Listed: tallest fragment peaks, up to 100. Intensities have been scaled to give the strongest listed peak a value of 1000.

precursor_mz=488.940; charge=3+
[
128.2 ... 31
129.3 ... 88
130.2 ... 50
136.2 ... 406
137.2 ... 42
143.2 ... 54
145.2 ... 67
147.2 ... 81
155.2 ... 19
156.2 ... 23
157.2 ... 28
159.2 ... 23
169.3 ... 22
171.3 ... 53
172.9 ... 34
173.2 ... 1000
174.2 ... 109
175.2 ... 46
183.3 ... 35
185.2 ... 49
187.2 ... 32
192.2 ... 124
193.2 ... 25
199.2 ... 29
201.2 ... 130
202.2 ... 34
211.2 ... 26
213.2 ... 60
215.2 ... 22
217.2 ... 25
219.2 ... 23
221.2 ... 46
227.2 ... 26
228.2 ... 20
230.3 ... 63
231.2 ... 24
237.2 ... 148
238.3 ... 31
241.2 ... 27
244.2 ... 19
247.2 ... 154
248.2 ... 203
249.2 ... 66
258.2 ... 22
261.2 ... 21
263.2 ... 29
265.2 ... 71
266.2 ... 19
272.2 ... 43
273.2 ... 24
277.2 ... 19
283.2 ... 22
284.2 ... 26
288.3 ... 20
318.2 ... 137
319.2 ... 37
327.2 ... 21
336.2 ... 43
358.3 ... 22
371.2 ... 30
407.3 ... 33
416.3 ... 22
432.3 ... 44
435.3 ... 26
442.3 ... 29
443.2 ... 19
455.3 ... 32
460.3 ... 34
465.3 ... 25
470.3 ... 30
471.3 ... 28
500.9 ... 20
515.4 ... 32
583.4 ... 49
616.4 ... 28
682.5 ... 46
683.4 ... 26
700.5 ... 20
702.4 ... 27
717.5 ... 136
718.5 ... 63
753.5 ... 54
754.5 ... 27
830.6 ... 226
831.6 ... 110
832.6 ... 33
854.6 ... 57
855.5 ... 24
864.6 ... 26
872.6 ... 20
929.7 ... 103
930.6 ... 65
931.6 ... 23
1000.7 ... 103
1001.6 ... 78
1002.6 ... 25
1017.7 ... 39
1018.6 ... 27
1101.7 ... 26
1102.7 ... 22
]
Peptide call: SLYTAVITRPDTK (prob. 99%)
Chemical formula: C65H109N17O21 | Source protein: Hexamerin 70a (Hex70a, A0A8U0WQF3) | Protein's organism: Apis mellifera | Specificity: one end was not made by the enzyme | Residues the ladder does not order: S1-L2, P10-D11
Interpreted peaks: 129.3 y1-H2O, 136.2 imm Y, 147.2 y1, 173.2 a2, 183.3 b2-H2O, 201.2 b2, 230.3 y2-H2O, 248.2 y2, 318.2 b6++, 460.3 y4, 465.3 b4, 500.9 y9++, 616.4 y5, 717.5 y6, 718.5 y6 isotope, 830.6 y7, 929.7 y8, 930.6 y8 isotope, 1000.7 y9, 1001.6 y9 isotope, 1101.7 y10

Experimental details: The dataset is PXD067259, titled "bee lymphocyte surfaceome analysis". The sample was sourced from Apis mellifera. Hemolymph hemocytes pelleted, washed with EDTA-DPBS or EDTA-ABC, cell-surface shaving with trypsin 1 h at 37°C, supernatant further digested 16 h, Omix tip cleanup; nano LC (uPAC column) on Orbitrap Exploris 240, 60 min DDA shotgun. Recorded for this sample: material: hemocytes; extract: cell-surface tryptic shaving peptides. Digestion enzyme: trypsin. Spectra were recorded on Orbitrap Exploris 240 using HCD fragmentation. Fragment m/z values are accurate only to about 0.5.